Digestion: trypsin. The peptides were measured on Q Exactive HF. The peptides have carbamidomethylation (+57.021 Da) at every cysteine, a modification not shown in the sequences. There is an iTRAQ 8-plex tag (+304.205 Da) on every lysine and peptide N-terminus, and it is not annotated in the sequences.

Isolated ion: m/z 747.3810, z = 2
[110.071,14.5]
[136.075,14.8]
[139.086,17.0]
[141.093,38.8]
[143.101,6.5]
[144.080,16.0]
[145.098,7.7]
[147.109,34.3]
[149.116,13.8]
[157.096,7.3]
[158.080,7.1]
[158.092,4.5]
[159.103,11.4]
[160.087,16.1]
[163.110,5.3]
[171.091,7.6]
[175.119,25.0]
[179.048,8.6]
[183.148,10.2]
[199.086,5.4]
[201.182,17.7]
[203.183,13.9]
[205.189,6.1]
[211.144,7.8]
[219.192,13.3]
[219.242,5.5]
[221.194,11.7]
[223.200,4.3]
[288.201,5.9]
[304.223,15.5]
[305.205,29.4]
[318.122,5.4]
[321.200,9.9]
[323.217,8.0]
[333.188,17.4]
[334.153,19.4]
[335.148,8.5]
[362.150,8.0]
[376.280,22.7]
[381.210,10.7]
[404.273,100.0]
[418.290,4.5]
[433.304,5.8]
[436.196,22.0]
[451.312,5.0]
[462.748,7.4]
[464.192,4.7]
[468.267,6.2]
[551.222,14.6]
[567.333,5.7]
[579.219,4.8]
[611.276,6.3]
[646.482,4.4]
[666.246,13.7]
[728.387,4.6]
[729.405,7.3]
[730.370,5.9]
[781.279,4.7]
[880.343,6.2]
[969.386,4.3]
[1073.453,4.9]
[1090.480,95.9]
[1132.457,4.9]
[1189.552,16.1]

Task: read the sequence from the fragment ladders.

For the precursor at m/z 747.3810 in charge state 2+, the neutral mass is 1492.747 Da.

Start at 19.018 (water plus a proton) and follow the y series from the C-terminus:
y1 175.119: +156.101 = R
y2 335.148: +160.029 = C(+57.02)
y3 464.192: +129.044 = E
y4 579.219: +115.027 = D
y6 781.279: +202.060 = a gap, perhaps A + M, or D + S
y7 880.343: +99.064 = V
y9 1090.480: +210.137 = a gap, perhaps L/I + P
Step from the final y ion to the whole peptide (MH+): 403.27 = V with the terminal +304.21

From these steps alone: V(210.137 Da)V(202.060 Da)DECR.

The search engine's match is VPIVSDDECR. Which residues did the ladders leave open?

The gap of 210.137 is PI, calculated 210.137.
The gap of 202.060 is SD, calculated 202.059.
Total: 1492.750 Da calculated, 1492.747 Da from the precursor.

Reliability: almost certain, 99%
Assigned peaks: 1090.48 = y(9)+, 175.12 = y(1)+, 376.28 = a(1)+, 335.15 = y(2)+, 880.34 = y(7)+, 318.12 = y(2)-NH3+, 1073.45 = y(9)-NH3+, 579.22 = y(4)+, 464.19 = y(3)+, 781.28 = y(6)+, 158.09 = y(1)-NH3+